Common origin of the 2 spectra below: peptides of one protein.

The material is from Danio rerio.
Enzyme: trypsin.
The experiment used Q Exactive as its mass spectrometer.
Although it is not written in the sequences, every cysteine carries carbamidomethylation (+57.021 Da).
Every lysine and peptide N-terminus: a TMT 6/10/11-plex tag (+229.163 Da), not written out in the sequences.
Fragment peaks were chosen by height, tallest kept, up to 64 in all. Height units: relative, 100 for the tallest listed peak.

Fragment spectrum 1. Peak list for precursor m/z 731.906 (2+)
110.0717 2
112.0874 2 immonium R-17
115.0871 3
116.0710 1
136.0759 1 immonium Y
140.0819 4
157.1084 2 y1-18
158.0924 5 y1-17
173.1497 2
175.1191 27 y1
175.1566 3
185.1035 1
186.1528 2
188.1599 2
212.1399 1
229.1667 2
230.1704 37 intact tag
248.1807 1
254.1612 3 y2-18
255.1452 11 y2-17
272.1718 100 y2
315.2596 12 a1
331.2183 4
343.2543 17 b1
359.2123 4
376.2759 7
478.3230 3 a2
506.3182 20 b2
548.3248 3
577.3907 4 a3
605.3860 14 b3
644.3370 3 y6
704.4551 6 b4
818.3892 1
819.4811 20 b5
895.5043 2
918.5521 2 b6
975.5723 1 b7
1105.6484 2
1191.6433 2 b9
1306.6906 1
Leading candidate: IYVVDVGTDPR
Certainty: 99%
Runners-up: n/a

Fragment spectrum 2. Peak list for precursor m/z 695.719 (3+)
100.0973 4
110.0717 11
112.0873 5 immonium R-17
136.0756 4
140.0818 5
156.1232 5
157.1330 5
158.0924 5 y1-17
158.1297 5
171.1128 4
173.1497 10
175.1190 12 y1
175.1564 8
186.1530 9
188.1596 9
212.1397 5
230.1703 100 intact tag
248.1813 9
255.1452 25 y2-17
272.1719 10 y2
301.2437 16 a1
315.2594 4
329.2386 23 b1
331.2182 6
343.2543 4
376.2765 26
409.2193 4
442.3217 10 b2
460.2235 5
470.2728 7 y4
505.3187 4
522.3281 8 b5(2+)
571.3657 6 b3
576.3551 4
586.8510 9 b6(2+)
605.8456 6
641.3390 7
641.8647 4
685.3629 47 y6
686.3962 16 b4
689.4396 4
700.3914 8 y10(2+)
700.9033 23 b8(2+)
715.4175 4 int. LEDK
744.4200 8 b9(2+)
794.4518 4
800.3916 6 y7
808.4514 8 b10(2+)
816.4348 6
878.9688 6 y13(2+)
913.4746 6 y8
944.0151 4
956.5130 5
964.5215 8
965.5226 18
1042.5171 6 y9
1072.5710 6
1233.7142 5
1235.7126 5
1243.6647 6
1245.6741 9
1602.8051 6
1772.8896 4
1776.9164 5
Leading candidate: VLEDKELDSQPTPR
Certainty: 99%
Runners-up: n/a

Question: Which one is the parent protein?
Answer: Methanethiol oxidase (selenbp1, Q6PHD9).

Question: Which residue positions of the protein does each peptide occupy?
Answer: IYVVDVGTDPR (104-114), VLEDKELDSQPTPR (364-377).

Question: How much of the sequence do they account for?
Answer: The protein has 457 residues and they cover 25 of them (5%).